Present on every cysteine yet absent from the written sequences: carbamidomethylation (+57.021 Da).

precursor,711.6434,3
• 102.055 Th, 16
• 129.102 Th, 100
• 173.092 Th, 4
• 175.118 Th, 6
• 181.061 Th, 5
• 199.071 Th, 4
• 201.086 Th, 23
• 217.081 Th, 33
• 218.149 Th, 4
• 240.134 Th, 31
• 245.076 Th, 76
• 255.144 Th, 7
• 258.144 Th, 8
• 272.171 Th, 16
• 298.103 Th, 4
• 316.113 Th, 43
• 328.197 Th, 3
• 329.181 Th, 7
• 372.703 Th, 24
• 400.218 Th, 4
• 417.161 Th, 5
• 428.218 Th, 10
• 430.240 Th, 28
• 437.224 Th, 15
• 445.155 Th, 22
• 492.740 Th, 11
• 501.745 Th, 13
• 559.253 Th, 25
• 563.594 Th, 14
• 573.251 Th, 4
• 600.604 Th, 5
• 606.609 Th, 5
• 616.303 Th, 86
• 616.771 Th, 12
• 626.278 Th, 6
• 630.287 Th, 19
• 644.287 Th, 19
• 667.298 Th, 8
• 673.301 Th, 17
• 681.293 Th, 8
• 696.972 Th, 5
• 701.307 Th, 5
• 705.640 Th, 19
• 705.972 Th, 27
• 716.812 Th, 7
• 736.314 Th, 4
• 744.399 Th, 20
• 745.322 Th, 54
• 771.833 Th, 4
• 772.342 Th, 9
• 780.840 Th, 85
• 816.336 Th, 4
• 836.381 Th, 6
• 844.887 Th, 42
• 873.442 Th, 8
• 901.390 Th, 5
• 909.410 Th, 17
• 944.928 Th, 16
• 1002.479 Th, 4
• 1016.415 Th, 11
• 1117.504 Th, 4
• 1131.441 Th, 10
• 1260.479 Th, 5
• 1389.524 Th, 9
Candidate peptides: {"DEAEKAGAEDDEEKGEGTPR": "99%"}
Modified residues: none | Elemental formula: C84H133N25O40 | Theoretical neutral mass: 2131.9142 Da | Precursor error: -2.7 ppm | Bonds covered: 17 of 19 | Protein match: Zinc finger CCCH domain-containing protein 18 (ZC3H18, Q86VM9) | Precursor neutral mass: 2131.908 Da | Order taken from the database: G15-E16, G17-T18
Interpreted peaks: y6 616.303 | y15²⁺ 780.840 | b2 245.076 | y14²⁺ 745.322 | b3 316.113 | y16²⁺ 844.887 | a2 217.081 | internal EK-H2O 240.134 | y4 430.240 | prec-NH3³⁺ 705.972 | y10²⁺ 559.253 | y7²⁺ 372.703 | internal EA 201.086 | b4 445.155 | y7 744.399 | y18³⁺ 630.287 | prec-H2O³⁺ 705.640 | b6 644.287 | y17²⁺ 909.410 | y19³⁺ 673.301 | y2 272.171 | y18²⁺ 944.928 | imm. E 102.055 | y8²⁺ 437.224 | y9²⁺ 501.745 | y11²⁺ 616.771 | b10 1016.415 | y9-H2O²⁺ 492.740 | y8-H2O²⁺ 428.218 | b11 1131.441 | b8 772.342 | b13 1389.524 | y12²⁺ 681.293 | internal EK 258.144 | y8 873.442 | y2-NH3 255.144 | y13²⁺ 716.812 | internal AEK 329.181 | y1 175.118 | b6-H2O 626.278 | y16-NH3²⁺ 836.381 | b12 1260.479 | a4 417.161 | b7 701.307 | b9 901.390 | y17³⁺ 606.609 | b3-H2O 298.103 | y15-H2O²⁺ 771.833 | y14-H2O²⁺ 736.314 | internal EA-CO 173.092 | internal AEKA 400.218 | y10 1117.504 | y9 1002.479 | b5 573.251 | internal KAGA 328.197

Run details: The sample material stems from Homo sapiens. The sample: method: strong cation exchange fractionation; extract: strong cation exchange peptide fraction; fraction: SCX fraction 3. Peptides were fragmented with HCD.